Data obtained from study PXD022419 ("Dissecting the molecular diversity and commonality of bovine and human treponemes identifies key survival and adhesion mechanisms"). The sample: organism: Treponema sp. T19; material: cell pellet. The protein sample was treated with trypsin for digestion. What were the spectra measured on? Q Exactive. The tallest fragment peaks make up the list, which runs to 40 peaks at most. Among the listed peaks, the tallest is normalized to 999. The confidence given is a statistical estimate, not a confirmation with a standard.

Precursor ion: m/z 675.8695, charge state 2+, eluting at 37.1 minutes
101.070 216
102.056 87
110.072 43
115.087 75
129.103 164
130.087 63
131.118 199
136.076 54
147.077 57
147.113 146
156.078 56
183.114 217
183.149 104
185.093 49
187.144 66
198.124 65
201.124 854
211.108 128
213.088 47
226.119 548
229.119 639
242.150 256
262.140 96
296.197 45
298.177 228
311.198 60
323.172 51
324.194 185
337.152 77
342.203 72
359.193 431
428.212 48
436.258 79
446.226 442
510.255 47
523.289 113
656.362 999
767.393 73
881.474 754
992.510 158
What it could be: {"EVLQPQPISPDK": 0.99}
PTMs: none; Elemental formula: C60H99N15O20; Calculated monoisotopic mass: 1349.7191 Da; Matched intensity: 87%; Bonds covered: 8 of 11; Precursor neutral mass: 1349.724 Da; Residues whose order the peaks leave open: E1-V2, P5-Q6, P7-I8
Fragment ions:
101.070 216 imm. Q
102.056 87 a(1)
110.072 43 ?
115.087 75 ?
129.103 164 y(1)-H2O
130.087 63 y(1)-NH3
131.118 199 ?
136.076 54 ?
147.077 57 ?
147.113 146 y(1)
156.078 56 ?
183.114 217 ?
183.149 104 ?
185.093 49 int(SP)
187.144 66 ?
198.124 65 int(QP-CO)
201.124 854 a(2)
211.108 128 b(2)-H2O
213.088 47 int(PD)
226.119 548 int(QP)
229.119 639 b(2)
242.150 256 int(LQ)
262.140 96 y(2)
296.197 45 ?
298.177 228 int(PIS)
311.198 60 ?
323.172 51 int(PQP)
324.194 185 b(3)-H2O
337.152 77 ?
342.203 72 b(3)
359.193 431 y(3)
428.212 48 y(4)-H2O
436.258 79 int(PQPI)
446.226 442 y(4)
510.255 47 int(PISPD)
523.289 113 int(PQPIS)
656.362 999 y(6)
767.393 73 y(7)-NH3
881.474 754 y(8)
992.510 158 y(9)-NH3